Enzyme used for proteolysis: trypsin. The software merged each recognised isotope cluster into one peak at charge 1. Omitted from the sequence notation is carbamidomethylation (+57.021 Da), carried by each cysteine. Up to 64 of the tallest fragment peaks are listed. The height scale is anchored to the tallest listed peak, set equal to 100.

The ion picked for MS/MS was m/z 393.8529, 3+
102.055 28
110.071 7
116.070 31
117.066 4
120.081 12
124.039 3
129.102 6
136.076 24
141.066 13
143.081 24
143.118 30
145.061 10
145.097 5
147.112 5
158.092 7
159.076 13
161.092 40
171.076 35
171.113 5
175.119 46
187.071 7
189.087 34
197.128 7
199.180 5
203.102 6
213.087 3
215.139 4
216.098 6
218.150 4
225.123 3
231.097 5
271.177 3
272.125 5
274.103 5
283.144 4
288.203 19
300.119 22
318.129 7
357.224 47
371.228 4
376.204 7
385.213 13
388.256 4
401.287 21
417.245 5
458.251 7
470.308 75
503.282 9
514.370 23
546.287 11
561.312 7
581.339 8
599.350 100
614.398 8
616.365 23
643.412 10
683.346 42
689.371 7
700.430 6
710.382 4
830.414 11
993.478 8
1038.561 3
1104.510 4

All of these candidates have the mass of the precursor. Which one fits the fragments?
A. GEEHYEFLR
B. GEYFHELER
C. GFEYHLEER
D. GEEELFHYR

B: GEYFHELER. b and y ions matched in the spectrum: 4 for A, 7 for B, 3 for C and 3 for D.

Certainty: probable
Could also be: GEYFHEELR - outside chance
Peaks accounted for for the first candidate:
175.119: y1
417.245: y3
546.287: y4
683.346: y5
830.414: y6
993.478: y7
187.071: b2
158.092: y1-NH3
1104.510: y8-H2O
159.076: a2
102.055: E immonium
110.071: H immonium
120.081: F immonium
136.076: Y immonium